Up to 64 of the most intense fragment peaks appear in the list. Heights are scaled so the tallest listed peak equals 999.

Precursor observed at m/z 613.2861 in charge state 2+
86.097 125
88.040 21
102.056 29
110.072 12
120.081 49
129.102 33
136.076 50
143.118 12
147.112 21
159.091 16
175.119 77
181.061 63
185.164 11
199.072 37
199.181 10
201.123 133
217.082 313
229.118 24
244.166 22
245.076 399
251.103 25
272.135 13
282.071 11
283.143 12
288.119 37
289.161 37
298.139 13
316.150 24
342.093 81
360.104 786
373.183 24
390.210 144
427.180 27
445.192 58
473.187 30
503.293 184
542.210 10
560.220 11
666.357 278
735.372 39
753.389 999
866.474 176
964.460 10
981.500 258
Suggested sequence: DEDISYLTNR
ID confidence: low
Also possible: DEDISYITNR (low)
Observed mass: 1224.558 Da
Interpreted peaks for the leading candidate: y1 = 175.119, y2 = 289.161, y3 = 390.210, y4 = 503.293, y5 = 666.357, y6 = 753.389, y7 = 866.474, y8 = 981.500, b2 = 245.076, b3 = 360.104, b4 = 473.187, b5 = 560.220, y2-NH3 = 272.135, y3-NH3 = 373.183, y6-H2O = 735.372, b3-H2O = 342.093, b5-H2O = 542.210, a1 = 88.040, a2 = 217.082, a4 = 445.192, int. IS = 201.123, int. DI = 229.118, int. SY = 251.103, int. DIS-H2O = 298.139, int. DIS = 316.150, immonium L/I = 86.097, immonium E = 102.056, immonium Y = 136.076

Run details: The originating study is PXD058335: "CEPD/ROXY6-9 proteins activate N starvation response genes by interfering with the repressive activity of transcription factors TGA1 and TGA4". Organism(s): Arabidopsis thaliana. Roots labeled with 150 µM biotin for 1 h; streptavidin bead enrichment of biotinylated proteins, SDS-PAGE in-gel trypsin digest, C18 StageTip cleanup; nanoLC-MS/MS on Q Exactive HF, DDA top10 HCD. Sample conditions: strain: Col-0; material: root; treatment: biotin 150 µM, 1 h; extract: streptavidin pull-down of biotinylated proteins. Proteins were proteolysed with trypsin. For these measurements the instrument was Q Exactive HF. Fragment m/z values are singly charged equivalents where a charge could be assigned, and as recorded otherwise.